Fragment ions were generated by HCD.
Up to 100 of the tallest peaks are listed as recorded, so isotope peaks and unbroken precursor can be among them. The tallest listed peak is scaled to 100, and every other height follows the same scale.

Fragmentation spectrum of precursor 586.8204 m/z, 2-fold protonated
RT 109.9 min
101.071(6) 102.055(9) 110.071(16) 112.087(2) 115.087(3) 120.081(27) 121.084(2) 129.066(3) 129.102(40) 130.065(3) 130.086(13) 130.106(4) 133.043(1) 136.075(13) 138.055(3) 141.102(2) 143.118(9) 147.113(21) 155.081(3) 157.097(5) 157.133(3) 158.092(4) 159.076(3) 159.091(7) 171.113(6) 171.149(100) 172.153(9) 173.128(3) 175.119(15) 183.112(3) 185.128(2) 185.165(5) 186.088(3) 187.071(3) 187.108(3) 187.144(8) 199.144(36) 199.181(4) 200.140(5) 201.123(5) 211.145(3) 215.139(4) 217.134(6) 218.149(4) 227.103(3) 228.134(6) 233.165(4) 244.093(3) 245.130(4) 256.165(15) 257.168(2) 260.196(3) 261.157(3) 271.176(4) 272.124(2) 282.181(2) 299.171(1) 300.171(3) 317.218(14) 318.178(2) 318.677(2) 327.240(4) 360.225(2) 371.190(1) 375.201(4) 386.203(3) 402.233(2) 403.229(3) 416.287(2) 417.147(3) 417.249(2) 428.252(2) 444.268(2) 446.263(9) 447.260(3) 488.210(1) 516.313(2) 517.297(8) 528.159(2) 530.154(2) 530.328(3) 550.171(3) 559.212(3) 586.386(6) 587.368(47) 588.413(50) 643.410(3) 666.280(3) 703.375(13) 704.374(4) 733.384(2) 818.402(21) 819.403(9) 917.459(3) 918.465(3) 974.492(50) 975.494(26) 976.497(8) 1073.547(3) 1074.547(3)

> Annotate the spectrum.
{"102.055": "immonium E", "129.102": "y1-H2O", "130.086": "y1-NH3", "130.106": "y1-H2O isotope", "143.118": "internal GL-CO", "147.113": "y1", "157.097": "internal VG", "159.076": "internal EG-CO", "159.091": "immonium W", "171.113": "internal GL", "171.149": "a2", "172.153": "a2 isotope", "187.071": "internal EG", "199.144": "b2", "256.165": "b3", "257.168": "b3 isotope", "260.196": "y2", "272.124": "internal GVD", "317.218": "y3", "371.190": "internal VGVD", "428.252": "y4-H2O", "446.263": "y4", "517.297": "y5", "703.375": "y6", "704.374": "y6 isotope", "818.402": "y7", "819.403": "y7 isotope", "974.492": "y9", "975.494": "y9 isotope", "976.497": "y9 2nd isotope"}

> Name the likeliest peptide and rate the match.
VVGVDWAEGLK (confidence 99%)

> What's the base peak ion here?
The signal at m/z 171.149 is annotated a2: the first 2 residues (VV), charge 1+, minus CO.

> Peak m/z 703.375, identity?
You are looking at y6 at m/z 703.375, which corresponds to the last 6 residues (WAEGLK), charge 1+.

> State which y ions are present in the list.
y1, y2, y3, y4, y5, y6, y7 and y9.